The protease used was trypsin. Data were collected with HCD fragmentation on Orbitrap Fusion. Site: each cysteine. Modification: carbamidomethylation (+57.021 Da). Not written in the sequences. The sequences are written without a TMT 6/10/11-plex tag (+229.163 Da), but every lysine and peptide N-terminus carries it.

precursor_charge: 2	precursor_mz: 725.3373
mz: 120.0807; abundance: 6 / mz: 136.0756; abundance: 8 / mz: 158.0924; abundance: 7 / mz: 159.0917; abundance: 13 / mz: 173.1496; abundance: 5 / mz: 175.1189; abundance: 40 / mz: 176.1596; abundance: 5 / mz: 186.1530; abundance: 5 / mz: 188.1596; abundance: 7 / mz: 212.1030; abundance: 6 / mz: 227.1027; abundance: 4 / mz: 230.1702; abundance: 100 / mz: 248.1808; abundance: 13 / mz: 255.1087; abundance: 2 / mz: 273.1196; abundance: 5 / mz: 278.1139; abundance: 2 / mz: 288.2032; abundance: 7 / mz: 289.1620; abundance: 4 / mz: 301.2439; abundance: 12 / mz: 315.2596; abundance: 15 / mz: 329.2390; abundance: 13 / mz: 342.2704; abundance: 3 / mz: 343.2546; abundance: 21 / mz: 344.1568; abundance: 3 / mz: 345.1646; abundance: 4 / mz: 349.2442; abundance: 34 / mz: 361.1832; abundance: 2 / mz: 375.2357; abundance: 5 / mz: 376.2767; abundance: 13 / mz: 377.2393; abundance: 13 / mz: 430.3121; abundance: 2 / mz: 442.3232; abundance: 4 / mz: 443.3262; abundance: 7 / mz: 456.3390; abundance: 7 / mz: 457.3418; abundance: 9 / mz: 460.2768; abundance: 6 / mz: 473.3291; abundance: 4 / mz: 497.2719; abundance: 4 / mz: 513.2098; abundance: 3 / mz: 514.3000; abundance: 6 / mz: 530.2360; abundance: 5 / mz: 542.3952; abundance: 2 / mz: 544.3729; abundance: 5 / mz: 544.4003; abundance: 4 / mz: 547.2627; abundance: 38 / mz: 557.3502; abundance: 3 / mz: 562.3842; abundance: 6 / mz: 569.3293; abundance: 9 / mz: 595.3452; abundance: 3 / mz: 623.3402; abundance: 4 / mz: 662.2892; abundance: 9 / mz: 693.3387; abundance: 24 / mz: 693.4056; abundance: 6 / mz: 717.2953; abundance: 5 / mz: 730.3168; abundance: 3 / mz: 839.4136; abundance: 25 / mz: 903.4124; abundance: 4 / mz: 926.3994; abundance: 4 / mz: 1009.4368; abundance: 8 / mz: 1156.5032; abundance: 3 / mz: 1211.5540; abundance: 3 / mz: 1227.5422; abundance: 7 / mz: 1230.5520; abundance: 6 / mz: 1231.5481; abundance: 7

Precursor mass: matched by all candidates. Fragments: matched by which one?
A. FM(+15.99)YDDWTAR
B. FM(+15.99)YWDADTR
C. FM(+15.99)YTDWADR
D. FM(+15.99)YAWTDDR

Option C. Per candidate, the matched b and y ions number 3 for A, 3 for B, 7 for C and 3 for D.

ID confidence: firm, 99%
Peak assignments: y1 at 175.1189 | y3 at 361.1832 | y4 at 547.2627 | y5 at 662.2892 | y7 at 926.3994 | b1 at 377.2393 | b5 at 903.4124 | y1-NH3 at 158.0924 | y2-NH3 at 273.1196 | y3-NH3 at 344.1568 | y4-NH3 at 530.2360 | y8-CH4SO at 1009.4368 | b2-CH4SO at 460.2768 | b3-CH4SO at 623.3402 | b5-CH4SO at 839.4136 | b8-CH4SO at 1211.5540 | a1 at 349.2442 | precursor-CH4SO++ at 693.3387 | imm. F at 120.0807 | imm. Y at 136.0756 | imm. W at 159.0917 | whole tag at 230.1702